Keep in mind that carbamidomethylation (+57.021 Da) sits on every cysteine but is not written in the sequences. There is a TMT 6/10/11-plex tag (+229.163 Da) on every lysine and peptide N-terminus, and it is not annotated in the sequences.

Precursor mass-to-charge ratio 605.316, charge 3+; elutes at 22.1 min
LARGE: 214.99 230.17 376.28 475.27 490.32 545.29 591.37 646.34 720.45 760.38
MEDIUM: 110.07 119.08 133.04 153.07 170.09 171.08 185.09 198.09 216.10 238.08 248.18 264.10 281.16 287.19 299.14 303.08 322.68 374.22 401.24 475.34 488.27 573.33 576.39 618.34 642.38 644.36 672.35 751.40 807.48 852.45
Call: GNSGTNTTTCTNK
Match confidence: 0.90
Formula: C66[13C]8H126N20[15N]2O28S
Explained intensity: 48%
Bonds covered: 11 of 12
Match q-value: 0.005
Taxon: Plasmodium falciparum
Stretches of unproven order: none
Assigned peaks: 230.17 -> cleaved tag; 376.28 -> y1; 490.32 -> y2; 545.29 -> b4; 591.37 -> y3; 646.34 -> b5; 760.38 -> b6; 401.24 -> b2; 751.40 -> y4; 618.34 -> a5; 488.27 -> b3; 133.04 -> imm. C(cam); 852.45 -> y5; 287.19 -> b1

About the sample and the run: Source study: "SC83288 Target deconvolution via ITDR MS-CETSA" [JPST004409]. The specimen is from Plasmodium falciparum. Live parasite cells treated with SC83288 dose series or DMSO, heat challenged, soluble proteins digested, TMT labelled (DMSO TMT131, highest dose TMT126), pooled, high-pH reversed-phase fractionated into 20 fractions, analysed on Q Exactive. Conditions of this sample: run type: fraction series; material: live cells; treatment: SC83288 dose series and vehicle (DMSO); thermal challenge temperature: 37 °C; TMT channels: 10-point SC83288 concentration range and DMSO; fraction: 8. The proteins were cleaved with trypsin. Fragment spectra were generated by HCD and measured on Q Exactive.